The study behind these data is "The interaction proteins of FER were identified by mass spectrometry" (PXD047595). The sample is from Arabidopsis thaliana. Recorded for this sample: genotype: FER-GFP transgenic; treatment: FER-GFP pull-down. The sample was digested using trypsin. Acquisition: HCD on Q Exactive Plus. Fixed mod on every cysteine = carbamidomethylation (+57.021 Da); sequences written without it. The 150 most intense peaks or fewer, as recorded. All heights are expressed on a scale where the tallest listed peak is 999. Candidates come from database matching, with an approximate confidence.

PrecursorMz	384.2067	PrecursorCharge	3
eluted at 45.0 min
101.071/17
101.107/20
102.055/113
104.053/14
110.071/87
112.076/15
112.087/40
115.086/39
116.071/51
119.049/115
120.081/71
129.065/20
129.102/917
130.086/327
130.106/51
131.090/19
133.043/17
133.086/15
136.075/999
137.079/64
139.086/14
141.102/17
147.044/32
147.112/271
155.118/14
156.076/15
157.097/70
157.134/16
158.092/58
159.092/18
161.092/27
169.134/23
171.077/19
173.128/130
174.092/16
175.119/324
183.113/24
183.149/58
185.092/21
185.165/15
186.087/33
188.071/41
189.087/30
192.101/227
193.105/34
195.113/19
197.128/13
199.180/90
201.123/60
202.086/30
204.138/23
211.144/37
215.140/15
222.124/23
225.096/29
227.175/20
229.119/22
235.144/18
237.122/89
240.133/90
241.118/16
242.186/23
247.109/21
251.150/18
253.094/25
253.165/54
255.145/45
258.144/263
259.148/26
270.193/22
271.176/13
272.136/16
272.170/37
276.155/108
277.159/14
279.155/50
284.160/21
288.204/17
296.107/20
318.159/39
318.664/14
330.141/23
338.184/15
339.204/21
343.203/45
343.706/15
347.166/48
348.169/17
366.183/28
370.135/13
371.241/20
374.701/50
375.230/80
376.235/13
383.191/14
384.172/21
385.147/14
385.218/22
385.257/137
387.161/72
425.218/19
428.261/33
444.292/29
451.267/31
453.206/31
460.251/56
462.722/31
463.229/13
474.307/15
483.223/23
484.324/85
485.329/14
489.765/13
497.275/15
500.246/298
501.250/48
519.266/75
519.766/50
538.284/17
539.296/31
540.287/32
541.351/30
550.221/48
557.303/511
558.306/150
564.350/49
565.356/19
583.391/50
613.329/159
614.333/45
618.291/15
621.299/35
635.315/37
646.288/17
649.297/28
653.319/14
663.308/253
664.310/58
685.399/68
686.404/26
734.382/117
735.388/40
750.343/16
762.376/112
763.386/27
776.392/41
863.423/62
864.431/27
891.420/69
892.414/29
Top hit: LLRDDYVEK
Reliability: confident, 99%
Mods: none | Calculated monoisotopic mass: 1149.6030 Da | Precursor error: -4.1 ppm | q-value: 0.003 | Organism: Arabidopsis thaliana | Observed mass: 1149.598 Da | Residues whose order the peaks leave open: R3-D4
Assigned peaks: 136.075 is Imm-Y, 129.102 is y1-H2O+, 130.086 is y1-NH3+, 500.246 is internal LRDD, 147.112 is y1+, 258.144 is y2-H2O+, 613.329 is b5+, 102.055 is Imm-E, 276.155 is y2+, 199.180 is a2+, 519.266 is y8++, 387.161 is internal RDD, 137.079 is Imm-Y isotope, 130.106 is y1-H2O+ isotope, 519.766 is y8++ isotope, 501.250 is internal LRDD isotope, 550.221 is internal RDDY, 614.333 is b5+ isotope, 776.392 is b6+, 112.087 is Imm-R-NH3, 318.159 is y5-H2O++, 462.722 is y7++, 259.148 is y2-H2O+ isotope, 385.218 is internal LRD, 101.107 is Imm-K, 227.175 is b2+, 131.090 is y1-NH3+ isotope, 538.284 is y4+, 277.159 is y2+ isotope, 318.664 is y5-H2O++ isotope, 653.319 is y5+